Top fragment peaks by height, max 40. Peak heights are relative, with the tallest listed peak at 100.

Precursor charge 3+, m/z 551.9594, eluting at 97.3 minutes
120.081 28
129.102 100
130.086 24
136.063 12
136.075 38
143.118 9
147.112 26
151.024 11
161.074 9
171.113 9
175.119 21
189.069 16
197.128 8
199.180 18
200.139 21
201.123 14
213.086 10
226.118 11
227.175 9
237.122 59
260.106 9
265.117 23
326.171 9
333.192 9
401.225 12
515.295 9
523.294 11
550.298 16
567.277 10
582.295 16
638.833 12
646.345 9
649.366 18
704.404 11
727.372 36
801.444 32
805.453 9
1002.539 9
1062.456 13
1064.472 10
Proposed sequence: TYIIGELHPDDRPK
Confidence: 0.90
Also possible: none
Modified residues: none; Explained intensity: 46%; Bonds covered: 6 of 13; Protein's organism: Macaca mulatta
Marked peaks: 147.112 y1 | 515.295 y4 | 727.372 y6 | 582.295 y10²⁺ | 638.833 y11²⁺ | 265.117 b2 | 129.102 y1-H2O | 130.086 y1-NH3 | 237.122 a2 | 136.075 Y immonium

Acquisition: Organisms in this study: Macaca mulatta and Rattus norvegicus. Sample conditions: material: dorsolateral prefrontal cortex; time: 25.3 years of age; age group: aged; extract: heat-stable fraction, total lysate (unenriched). Proteins were subjected to digestion with trypsin. What were the spectra measured on? Q Exactive.